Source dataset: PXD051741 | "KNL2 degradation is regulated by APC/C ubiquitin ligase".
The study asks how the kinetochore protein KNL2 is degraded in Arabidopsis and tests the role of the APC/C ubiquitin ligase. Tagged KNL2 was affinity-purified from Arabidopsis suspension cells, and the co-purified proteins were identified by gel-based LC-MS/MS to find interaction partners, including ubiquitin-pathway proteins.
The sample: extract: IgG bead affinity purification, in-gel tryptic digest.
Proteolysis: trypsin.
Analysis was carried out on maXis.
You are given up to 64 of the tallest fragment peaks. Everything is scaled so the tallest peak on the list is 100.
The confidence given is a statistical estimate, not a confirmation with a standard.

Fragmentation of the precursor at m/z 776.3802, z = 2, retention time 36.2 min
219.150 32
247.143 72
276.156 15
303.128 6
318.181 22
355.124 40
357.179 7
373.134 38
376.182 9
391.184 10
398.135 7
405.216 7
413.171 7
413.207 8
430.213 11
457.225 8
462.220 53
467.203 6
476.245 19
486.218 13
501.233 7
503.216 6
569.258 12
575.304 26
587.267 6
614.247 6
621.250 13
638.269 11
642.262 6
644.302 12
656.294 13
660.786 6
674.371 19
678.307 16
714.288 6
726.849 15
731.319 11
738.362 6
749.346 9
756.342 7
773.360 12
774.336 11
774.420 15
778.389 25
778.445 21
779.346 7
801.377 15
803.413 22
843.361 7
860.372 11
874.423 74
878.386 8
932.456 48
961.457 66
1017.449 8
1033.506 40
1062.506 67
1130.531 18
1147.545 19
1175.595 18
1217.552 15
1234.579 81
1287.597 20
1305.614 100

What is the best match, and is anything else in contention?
{"VFASNTEEVIADEK": 0.99}

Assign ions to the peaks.
1305.614	y12
1234.579	y11
247.143	b2
462.220	y4
932.456	y8
1033.506	y9
219.150	a2
575.304	y5
318.181	b3
803.413	y7
1287.597	y12-H2O
1147.545	y10
674.371	y6
1130.531	y10-NH3
1217.552	y11-NH3
726.849	y13^2
276.156	y2
644.302	y12-H2O^2
860.372	b8-H2O
391.184	y3
749.346	b7
878.386	b8
405.216	b4
303.128	internal SNT

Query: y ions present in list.
y2, y3, y4, y5, y6, y7, y8, y9, y10, y11, y12 and y13.

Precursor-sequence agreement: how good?
The calculated value is m/z 776.3805, and the resulting error is -0.4 ppm.

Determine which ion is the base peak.
At m/z 1305.614 the ion is y12, which denotes the last 12 residues (ASNTEEVIADEK), charge 1+.

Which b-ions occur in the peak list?
b2, b3, b4, b7 and b8.